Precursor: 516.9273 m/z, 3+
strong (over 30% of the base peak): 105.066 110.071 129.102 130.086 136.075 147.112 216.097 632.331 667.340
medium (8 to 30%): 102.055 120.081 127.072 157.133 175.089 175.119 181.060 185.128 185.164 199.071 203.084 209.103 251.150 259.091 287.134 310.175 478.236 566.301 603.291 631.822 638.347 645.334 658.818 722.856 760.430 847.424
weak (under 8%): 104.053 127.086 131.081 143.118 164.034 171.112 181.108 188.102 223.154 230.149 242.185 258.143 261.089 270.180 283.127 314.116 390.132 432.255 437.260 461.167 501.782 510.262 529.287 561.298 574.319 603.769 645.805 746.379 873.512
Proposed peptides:
1. SQAMEELKAEREK | 99%
Mods: none
Elemental formula: C63H109N19O24S
Calculated mass: 1547.7614 Da
Precursor error: -0.8 ppm
Source protein: RNA polymerase-associated protein RTF1 homolog (RTF1, Q92541)
Taxon: Homo sapiens
Precursor neutral mass: 1547.760 Da
Ions assigned: 129.102 = y1-H2O, 667.340 = y11 2+, 216.097 = b2, 632.331 = y5, 147.112 = y1, 130.086 = y1-NH3, 722.856 = y12-NH3 2+, 631.822 = y10 2+, 760.430 = y6, 566.301 = y9 2+, 199.071 = b2-NH3, 287.134 = b3, 102.055 = immonium E, 437.260 = y7 2+, 873.512 = y7, 432.255 = y3, 104.053 = immonium M, 461.167 = int. AMEE, 258.143 = y2-H2O, 561.298 = y4, 390.132 = int. MEE, 501.782 = y8 2+, 188.102 = a2

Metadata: Sampled organism(s): Homo sapiens. The sample was digested using trypsin. Tandem mass spectra were obtained by HCD.